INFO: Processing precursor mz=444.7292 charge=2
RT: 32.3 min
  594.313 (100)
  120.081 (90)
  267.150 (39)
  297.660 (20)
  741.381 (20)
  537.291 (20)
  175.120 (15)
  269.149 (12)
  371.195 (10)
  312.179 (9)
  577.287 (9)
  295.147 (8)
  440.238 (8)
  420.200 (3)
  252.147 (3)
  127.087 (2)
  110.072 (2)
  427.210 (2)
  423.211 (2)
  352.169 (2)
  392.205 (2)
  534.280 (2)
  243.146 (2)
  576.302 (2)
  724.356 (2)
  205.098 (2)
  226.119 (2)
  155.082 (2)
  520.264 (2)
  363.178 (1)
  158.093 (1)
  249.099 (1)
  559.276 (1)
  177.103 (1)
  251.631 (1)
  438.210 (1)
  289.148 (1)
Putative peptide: FFGPQHR [very strong, 99%]
Modifications: none
Calculated mass: 887.4402 Da
Mass error: +4.1 ppm
Intensity explained: 93%
Bond coverage: 6 of 6
From protein: Fermitin family homolog 3 (FERMT3, Q86UX7)
Location: 92-98
Taxon: Homo sapiens
What each peak is: 110.07 -> H immonium, 120.08 -> F immonium, 127.09 -> GP-CO internal, 155.08 -> GP internal, 158.09 -> y1-NH3, 175.12 -> y1, 177.10 -> FG-CO internal, 205.10 -> FG internal, 226.12 -> PQ internal, 267.15 -> a2, 269.15 -> y4²⁺, 289.15 -> y5-NH3²⁺, 295.15 -> b2, 297.66 -> y5²⁺, 312.18 -> y2, 352.17 -> b3, 363.18 -> PQH internal, 371.20 -> y6²⁺, 420.20 -> GPQH internal, 423.21 -> y3-NH3, 440.24 -> y3, 520.26 -> y4-NH3, 537.29 -> y4, 594.31 -> y5, 724.36 -> y6-NH3, 741.38 -> y6

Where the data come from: This one is from Homo sapiens. The peptide ions were fragmented by HCD.